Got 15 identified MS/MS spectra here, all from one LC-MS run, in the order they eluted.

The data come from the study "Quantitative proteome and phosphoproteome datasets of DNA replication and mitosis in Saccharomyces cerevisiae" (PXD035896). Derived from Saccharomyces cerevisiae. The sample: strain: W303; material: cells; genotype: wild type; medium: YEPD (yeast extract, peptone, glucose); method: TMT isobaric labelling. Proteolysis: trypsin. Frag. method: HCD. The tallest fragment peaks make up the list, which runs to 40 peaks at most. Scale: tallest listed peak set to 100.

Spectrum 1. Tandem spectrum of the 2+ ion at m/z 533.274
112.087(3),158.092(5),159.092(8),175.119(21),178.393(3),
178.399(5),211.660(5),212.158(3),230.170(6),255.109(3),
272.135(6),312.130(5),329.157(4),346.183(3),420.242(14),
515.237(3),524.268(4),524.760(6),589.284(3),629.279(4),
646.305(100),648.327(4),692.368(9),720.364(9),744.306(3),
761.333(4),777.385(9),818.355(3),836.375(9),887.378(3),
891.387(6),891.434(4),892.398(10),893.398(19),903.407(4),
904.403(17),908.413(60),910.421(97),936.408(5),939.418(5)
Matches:
* (tmtpro)-DGGWGNR - 99%
Peak identities: 112.087 -> Imm-R-NH3; 158.092 -> y(1)-NH3; 159.092 -> Imm-W; 175.119 -> y(1); 272.135 -> y(2)-NH3; 329.157 -> y(3)-NH3; 346.183 -> y(3); 420.242 -> b(1); 515.237 -> y(4)-NH3; 524.268 -> prec-H2O^2; 524.760 -> prec-NH3^2; 589.284 -> y(5); 629.279 -> y(6)-NH3; 646.305 -> y(6); 692.368 -> a(4); 720.364 -> b(4); 777.385 -> b(5); 891.434 -> b(6)

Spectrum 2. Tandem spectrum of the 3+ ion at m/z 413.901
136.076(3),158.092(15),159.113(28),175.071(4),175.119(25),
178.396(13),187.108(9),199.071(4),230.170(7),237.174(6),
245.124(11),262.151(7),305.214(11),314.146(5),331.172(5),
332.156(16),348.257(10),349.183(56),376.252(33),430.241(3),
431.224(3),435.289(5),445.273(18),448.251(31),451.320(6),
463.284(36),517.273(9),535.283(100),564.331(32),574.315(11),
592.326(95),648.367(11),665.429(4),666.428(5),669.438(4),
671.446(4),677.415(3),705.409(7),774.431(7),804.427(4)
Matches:
* (tmtpro)-ASEISVSSR - 99%
Peak identities: 158.092 -> y(1)-NH3; 159.113 -> int(SV-CO); 175.071 -> int(SS); 175.119 -> y(1); 187.108 -> int(SV); 245.124 -> y(2)-NH3; 262.151 -> y(2); 305.214 -> cleaved tag; 331.172 -> y(3)-H2O; 332.156 -> y(3)-NH3; 348.257 -> a(1); 349.183 -> y(3); 376.252 -> b(1); 430.241 -> y(4)-H2O; 431.224 -> y(4)-NH3; 435.289 -> a(2); 445.273 -> b(2)-H2O; 448.251 -> y(4); 463.284 -> b(2); 517.273 -> y(5)-H2O; 535.283 -> y(5); 564.331 -> a(3); 574.315 -> b(3)-H2O; 592.326 -> b(3); 648.367 -> y(6); 677.415 -> a(4); 705.409 -> b(4); 774.431 -> b(5)-H2O

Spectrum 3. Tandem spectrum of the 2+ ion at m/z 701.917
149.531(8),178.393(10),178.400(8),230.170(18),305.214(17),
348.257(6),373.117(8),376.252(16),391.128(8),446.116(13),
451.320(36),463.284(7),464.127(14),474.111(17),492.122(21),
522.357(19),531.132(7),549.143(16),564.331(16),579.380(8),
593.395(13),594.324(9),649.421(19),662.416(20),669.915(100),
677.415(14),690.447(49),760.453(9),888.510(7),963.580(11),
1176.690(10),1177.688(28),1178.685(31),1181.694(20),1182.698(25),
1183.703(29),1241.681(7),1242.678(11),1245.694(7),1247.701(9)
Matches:
* (tmtpro)-ASTIM(ox)QK(tmtpro) - 90%
Peak identities: 305.214 -> cleaved tag; 348.257 -> a(1); 376.252 -> b(1); 451.320 -> y(1); 463.284 -> b(2); 564.331 -> b(3); 579.380 -> y(2); 649.421 -> a(4); 662.416 -> y(3)-CH4SO; 669.915 -> prec-CH4SO^2; 677.415 -> b(4); 760.453 -> b(5)-CH4SO; 888.510 -> b(6)-CH4SO; 963.580 -> y(6)-CH4SO

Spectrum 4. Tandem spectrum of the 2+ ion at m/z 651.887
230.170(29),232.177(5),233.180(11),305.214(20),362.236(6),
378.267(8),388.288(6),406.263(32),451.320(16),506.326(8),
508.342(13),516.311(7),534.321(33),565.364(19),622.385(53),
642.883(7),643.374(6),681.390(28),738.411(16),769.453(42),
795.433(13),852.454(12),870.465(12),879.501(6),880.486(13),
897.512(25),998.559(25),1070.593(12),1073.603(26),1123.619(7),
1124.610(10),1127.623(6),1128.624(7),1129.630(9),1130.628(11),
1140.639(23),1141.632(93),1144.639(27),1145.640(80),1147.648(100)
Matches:
* (tmtpro)-TQFGGGK(tmtpro) - 99%
Peak identities: 305.214 -> cleaved tag; 378.267 -> a(1); 406.263 -> b(1); 451.320 -> y(1); 506.326 -> a(2); 508.342 -> y(2); 516.311 -> b(2)-H2O; 534.321 -> b(2); 565.364 -> y(3); 622.385 -> y(4); 642.883 -> prec-H2O^2; 643.374 -> prec-NH3^2; 681.390 -> b(3); 738.411 -> b(4); 769.453 -> y(5); 795.433 -> b(5); 852.454 -> b(6); 880.486 -> y(6)-NH3; 897.512 -> y(6)

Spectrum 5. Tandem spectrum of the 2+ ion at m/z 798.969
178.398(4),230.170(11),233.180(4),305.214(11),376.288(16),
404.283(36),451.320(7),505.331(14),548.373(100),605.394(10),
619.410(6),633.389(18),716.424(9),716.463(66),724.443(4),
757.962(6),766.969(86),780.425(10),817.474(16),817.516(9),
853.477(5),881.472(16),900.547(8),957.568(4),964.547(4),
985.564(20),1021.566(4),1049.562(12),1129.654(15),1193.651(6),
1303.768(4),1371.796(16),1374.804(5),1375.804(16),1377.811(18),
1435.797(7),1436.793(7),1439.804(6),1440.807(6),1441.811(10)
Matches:
* (tmtpro)-VTQM(ox)TPAPK(tmtpro) - 99%
Peak identities: 305.214 -> cleaved tag; 376.288 -> a(1); 404.283 -> b(1); 451.320 -> y(1); 505.331 -> b(2); 548.373 -> y(2); 605.394 -> a(3); 619.410 -> y(3); 633.389 -> b(3); 716.424 -> b(4)-CH4SO; 716.463 -> y(4); 766.969 -> prec-CH4SO^2; 780.425 -> b(4); 817.474 -> b(5)-CH4SO; 817.516 -> y(5); 853.477 -> a(5); 881.472 -> b(5); 900.547 -> y(6)-CH4SO; 964.547 -> y(6); 985.564 -> b(7)-CH4SO; 1021.566 -> a(7); 1049.562 -> b(7); 1129.654 -> y(8)-CH4SO; 1193.651 -> y(8)

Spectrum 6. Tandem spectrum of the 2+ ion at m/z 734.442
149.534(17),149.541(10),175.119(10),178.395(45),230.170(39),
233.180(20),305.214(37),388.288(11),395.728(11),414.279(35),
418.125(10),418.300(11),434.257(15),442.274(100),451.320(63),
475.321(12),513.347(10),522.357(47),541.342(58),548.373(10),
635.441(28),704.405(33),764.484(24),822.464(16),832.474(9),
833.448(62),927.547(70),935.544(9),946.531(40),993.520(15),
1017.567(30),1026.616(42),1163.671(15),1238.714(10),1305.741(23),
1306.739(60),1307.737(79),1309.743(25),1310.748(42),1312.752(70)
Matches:
* (tmtpro)-HVYEIAK(tmtpro) - 99%
Peak identities: 305.214 -> cleaved tag; 414.279 -> a(1); 442.274 -> b(1); 451.320 -> y(1); 513.347 -> a(2); 522.357 -> y(2); 541.342 -> b(2); 635.441 -> y(3); 704.405 -> b(3); 764.484 -> y(4); 833.448 -> b(4); 927.547 -> y(5); 946.531 -> b(5); 1017.567 -> b(6); 1026.616 -> y(6)

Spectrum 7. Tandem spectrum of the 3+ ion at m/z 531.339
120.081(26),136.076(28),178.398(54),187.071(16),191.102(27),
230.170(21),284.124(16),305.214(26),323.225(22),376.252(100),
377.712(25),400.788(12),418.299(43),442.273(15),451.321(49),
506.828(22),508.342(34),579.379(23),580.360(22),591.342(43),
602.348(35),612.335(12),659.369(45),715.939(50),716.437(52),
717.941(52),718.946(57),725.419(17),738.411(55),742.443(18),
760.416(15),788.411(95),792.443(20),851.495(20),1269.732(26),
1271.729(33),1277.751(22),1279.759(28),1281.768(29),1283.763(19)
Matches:
* (tmtpro)-ILLRPDEK(tmtpro) - 90%
Peak identities: 305.214 -> cleaved tag; 400.788 -> b(4)^2; 418.299 -> b(1); 451.321 -> y(1); 506.828 -> b(6)^2; 580.360 -> y(2); 792.443 -> y(4)

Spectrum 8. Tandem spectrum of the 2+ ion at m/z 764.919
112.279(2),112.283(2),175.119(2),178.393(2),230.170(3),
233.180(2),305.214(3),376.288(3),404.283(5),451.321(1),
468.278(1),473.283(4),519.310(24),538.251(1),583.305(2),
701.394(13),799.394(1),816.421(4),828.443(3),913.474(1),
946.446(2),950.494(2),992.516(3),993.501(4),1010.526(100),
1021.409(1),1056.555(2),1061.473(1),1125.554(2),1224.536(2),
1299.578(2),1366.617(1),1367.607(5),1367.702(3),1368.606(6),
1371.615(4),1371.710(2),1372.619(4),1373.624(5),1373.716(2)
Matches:
* (tmtpro)-VDPPDVEQLGR - 99%
Peak identities: 175.119 -> y(1); 305.214 -> cleaved tag; 376.288 -> a(1); 404.283 -> b(1); 473.283 -> y(4); 519.310 -> b(2); 538.251 -> int(PPDVE); 701.394 -> y(6); 799.394 -> y(7)-NH3; 816.421 -> y(7); 828.443 -> b(5); 913.474 -> y(8); 992.516 -> y(9)-H2O; 993.501 -> y(9)-NH3; 1010.526 -> y(9); 1056.555 -> b(7); 1125.554 -> y(10)

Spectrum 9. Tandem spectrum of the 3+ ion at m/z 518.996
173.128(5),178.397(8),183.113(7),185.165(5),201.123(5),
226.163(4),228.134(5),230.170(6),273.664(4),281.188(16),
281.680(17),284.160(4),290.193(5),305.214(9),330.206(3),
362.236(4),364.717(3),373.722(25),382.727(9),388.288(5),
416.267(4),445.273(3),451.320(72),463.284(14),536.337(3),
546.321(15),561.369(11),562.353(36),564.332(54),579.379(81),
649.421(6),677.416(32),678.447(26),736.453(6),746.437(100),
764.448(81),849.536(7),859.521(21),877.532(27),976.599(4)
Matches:
* (tmtpro)-GTTLSLVQK(tmtpro) - 99%
Peak identities: 173.128 -> int(LS-CO); 183.113 -> int(LS-H2O); 201.123 -> int(LS); 226.163 -> y(1)^2; 228.134 -> int(VQ); 281.680 -> y(2)-NH3^2; 290.193 -> y(2)^2; 305.214 -> cleaved tag; 362.236 -> b(1); 445.273 -> b(2)-H2O; 451.320 -> y(1); 463.284 -> b(2); 536.337 -> a(3); 546.321 -> b(3)-H2O; 561.369 -> y(2)-H2O; 562.353 -> y(2)-NH3; 564.332 -> b(3); 579.379 -> y(2); 649.421 -> a(4); 677.416 -> b(4); 678.447 -> y(3); 736.453 -> a(5); 746.437 -> b(5)-H2O; 764.448 -> b(5); 849.536 -> a(6); 859.521 -> b(6)-H2O; 877.532 -> b(6); 976.599 -> b(7)

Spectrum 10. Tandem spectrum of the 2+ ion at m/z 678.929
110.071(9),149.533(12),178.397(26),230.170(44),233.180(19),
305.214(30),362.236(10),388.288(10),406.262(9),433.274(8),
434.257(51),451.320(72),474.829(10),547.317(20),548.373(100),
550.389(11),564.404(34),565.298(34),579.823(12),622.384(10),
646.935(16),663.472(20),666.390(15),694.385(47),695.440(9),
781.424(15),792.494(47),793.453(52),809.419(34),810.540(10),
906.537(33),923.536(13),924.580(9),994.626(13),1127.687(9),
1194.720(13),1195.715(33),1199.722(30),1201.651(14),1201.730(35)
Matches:
* (tmtpro)-GANFVLK(tmtpro) - 99%
Peak identities: 305.214 -> cleaved tag; 362.236 -> b(1); 433.274 -> b(2); 451.320 -> y(1); 547.317 -> b(3); 564.404 -> y(2); 663.472 -> y(3); 666.390 -> a(4); 694.385 -> b(4); 793.453 -> b(5); 810.540 -> y(4); 906.537 -> b(6); 924.580 -> y(5)

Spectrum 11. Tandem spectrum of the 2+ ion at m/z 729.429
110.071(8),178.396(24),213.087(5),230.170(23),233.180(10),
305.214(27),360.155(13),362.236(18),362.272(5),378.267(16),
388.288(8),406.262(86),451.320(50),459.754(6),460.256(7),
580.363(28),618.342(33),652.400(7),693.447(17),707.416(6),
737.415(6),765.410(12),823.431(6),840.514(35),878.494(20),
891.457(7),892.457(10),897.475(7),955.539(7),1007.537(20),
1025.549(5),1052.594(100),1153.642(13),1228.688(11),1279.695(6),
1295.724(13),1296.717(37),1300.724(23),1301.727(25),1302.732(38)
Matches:
* (tmtpro)-TPDFLEK(tmtpro) - 99%
Peak identities: 213.087 -> int(PD); 305.214 -> cleaved tag; 360.155 -> int(PDF); 378.267 -> a(1); 406.262 -> b(1); 451.320 -> y(1); 580.363 -> y(2); 618.342 -> b(3); 693.447 -> y(3); 737.415 -> a(4); 765.410 -> b(4); 840.514 -> y(4); 878.494 -> b(5); 955.539 -> y(5); 1007.537 -> b(6); 1052.594 -> y(6)

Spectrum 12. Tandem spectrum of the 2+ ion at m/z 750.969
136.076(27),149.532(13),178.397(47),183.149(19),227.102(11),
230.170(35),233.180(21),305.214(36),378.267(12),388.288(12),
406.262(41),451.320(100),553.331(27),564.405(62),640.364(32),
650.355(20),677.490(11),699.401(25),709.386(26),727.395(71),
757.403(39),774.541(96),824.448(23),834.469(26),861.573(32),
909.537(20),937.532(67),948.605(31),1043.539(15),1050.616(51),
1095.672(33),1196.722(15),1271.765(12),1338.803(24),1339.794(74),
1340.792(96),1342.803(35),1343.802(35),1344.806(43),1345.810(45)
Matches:
* (tmtpro)-TFSSPILK(tmtpro) - 99%
Peak identities: 305.214 -> cleaved tag; 378.267 -> a(1); 406.262 -> b(1); 451.320 -> y(1); 553.331 -> b(2); 564.405 -> y(2); 640.364 -> b(3); 677.490 -> y(3); 699.401 -> a(4); 709.386 -> b(4)-H2O; 727.395 -> b(4); 774.541 -> y(4); 824.448 -> b(5); 861.573 -> y(5); 909.537 -> a(6); 937.532 -> b(6); 948.605 -> y(6); 1050.616 -> b(7); 1095.672 -> y(7)

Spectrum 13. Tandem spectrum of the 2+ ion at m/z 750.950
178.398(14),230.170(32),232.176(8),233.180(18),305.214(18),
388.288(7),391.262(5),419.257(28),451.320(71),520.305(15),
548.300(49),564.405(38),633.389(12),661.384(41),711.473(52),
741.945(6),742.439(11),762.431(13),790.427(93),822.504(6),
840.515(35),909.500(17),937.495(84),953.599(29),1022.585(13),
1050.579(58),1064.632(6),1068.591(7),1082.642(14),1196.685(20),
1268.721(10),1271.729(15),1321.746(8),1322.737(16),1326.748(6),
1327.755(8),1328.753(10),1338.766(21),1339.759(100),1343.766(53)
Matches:
* (tmtpro)-NELEFLK(tmtpro) - 99%
Peak identities: 305.214 -> cleaved tag; 391.262 -> a(1); 419.257 -> b(1); 451.320 -> y(1); 520.305 -> a(2); 548.300 -> b(2); 564.405 -> y(2); 633.389 -> a(3); 661.384 -> b(3); 711.473 -> y(3); 741.945 -> prec-H2O^2; 742.439 -> prec-NH3^2; 762.431 -> a(4); 790.427 -> b(4); 822.504 -> y(4)-H2O; 840.515 -> y(4); 909.500 -> a(5); 937.495 -> b(5); 953.599 -> y(5); 1022.585 -> a(6); 1050.579 -> b(6); 1064.632 -> y(6)-H2O; 1082.642 -> y(6)

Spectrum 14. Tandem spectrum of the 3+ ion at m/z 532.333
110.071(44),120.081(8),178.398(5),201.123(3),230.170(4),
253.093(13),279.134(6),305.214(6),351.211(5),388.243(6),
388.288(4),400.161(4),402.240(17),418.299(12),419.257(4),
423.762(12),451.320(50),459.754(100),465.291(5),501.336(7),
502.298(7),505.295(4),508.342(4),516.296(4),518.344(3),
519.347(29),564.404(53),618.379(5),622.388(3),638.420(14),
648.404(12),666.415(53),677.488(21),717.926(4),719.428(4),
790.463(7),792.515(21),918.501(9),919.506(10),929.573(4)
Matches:
* (tmtpro)-LTFHDILK(tmtpro) - 99%
Peak identities: 110.071 -> Imm-H; 120.081 -> Imm-F; 253.093 -> int(HD); 305.214 -> cleaved tag; 400.161 -> int(FHD); 402.240 -> b(4)^2; 418.299 -> b(1); 451.320 -> y(1); 459.754 -> b(5)^2; 465.291 -> y(5)^2; 501.336 -> b(2)-H2O; 516.296 -> b(6)^2; 519.347 -> b(2); 564.404 -> y(2); 638.420 -> a(3); 648.404 -> b(3)-H2O; 666.415 -> b(3); 677.488 -> y(3); 792.515 -> y(4); 918.501 -> b(5); 929.573 -> y(5)
Looks chimeric with: (tmtpro)-EAITAELLK(tmtpro)/3 at m/z 532.67, with 505.295 -> b(2); 618.379 -> b(3); 719.428 -> b(4); 790.463 -> b(5); 919.506 -> b(6)

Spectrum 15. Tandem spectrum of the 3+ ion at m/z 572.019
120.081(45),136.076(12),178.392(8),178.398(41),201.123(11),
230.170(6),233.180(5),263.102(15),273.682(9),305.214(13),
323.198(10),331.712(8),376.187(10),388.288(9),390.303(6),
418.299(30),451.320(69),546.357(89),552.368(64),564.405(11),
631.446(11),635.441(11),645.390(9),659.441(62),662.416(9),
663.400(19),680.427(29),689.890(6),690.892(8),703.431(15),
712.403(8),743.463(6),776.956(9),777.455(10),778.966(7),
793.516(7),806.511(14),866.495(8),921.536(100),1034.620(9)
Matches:
* (tmtpro)-LQIFDIQTK(tmtpro) - 99%
Peak identities: 120.081 -> Imm-F; 263.102 -> int(FD); 305.214 -> cleaved tag; 331.712 -> y(3)-H2O^2; 376.187 -> int(IFD); 390.303 -> a(1); 418.299 -> b(1); 451.320 -> y(1); 546.357 -> b(2); 552.368 -> y(2); 631.446 -> a(3); 659.441 -> b(3); 662.416 -> y(3)-H2O; 663.400 -> y(3)-NH3; 680.427 -> y(3); 793.516 -> y(4); 806.511 -> b(4); 921.536 -> b(5); 1034.620 -> b(6)